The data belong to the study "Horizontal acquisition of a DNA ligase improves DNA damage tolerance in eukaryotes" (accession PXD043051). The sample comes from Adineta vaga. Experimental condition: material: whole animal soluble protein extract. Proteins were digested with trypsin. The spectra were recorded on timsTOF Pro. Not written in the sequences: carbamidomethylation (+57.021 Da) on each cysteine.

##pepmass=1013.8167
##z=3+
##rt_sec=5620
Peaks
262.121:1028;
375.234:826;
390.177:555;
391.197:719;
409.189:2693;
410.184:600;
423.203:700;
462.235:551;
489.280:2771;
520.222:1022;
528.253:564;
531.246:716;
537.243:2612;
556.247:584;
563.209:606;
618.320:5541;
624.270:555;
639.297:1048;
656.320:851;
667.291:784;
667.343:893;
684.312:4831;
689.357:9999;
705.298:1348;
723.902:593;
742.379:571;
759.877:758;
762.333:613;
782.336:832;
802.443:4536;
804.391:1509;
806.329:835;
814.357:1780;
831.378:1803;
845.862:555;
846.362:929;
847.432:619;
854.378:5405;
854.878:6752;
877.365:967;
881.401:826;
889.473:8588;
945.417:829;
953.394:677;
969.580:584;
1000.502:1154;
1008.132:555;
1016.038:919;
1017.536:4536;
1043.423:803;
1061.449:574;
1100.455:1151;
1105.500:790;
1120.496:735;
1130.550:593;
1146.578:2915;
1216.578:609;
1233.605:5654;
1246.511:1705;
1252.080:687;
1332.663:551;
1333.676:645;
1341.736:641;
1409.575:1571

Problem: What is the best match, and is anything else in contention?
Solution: FNFQFFNDGEYLNAVSEQSLAENVTR [firm, 99%]

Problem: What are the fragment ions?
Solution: y3+ +VTR (375.23), y4+ +N (489.28), y5+ +E (618.32), y6+ +A (689.36), y7+ +L (802.44), y8+ +S (889.47), y9+ +Q (1017.54), y10+ +E (1146.58), y11+ +S (1233.61), y12+ +V (1332.66), y22++ (1252.08), b2+ +FN (262.12), b3+ +F (409.19), b4+ +Q (537.24), b5+ +F (684.31), b6+ +F (831.38), b7+ +N (945.42), b10+ +DGE (1246.51), b11+ +Y (1409.58), y9-NH3+ (1000.50), y11-NH3+ (1216.58), b4-NH3+ (520.22), b5-NH3+ (667.29), b6-NH3+ (814.36), b8-NH3+ (1043.42), b9-NH3+ (1100.46), a5+ (656.32), precursor-NH3+++ (1008.13), int. NFQ (390.18), int. YLN (391.20), int. FQF (423.20), int. YLNA (462.24), y12+ isotope (1333.68)

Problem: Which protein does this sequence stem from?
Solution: Alpha-1,4 glucan phosphorylase (KXQ929_LOCUS1846, A0A818JDP2, Adineta steineri), residues 258 to 283 (not unique: other genes encoding it, 3).

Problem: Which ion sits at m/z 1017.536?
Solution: The peak at m/z 1017.536 is y9+: the last 9 residues (QSLAENVTR), charge 1+.

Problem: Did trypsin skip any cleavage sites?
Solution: Missed sites: 0.

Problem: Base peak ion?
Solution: m/z 689.357 is identified as y6+, representing the last 6 residues (AENVTR), charge 1+.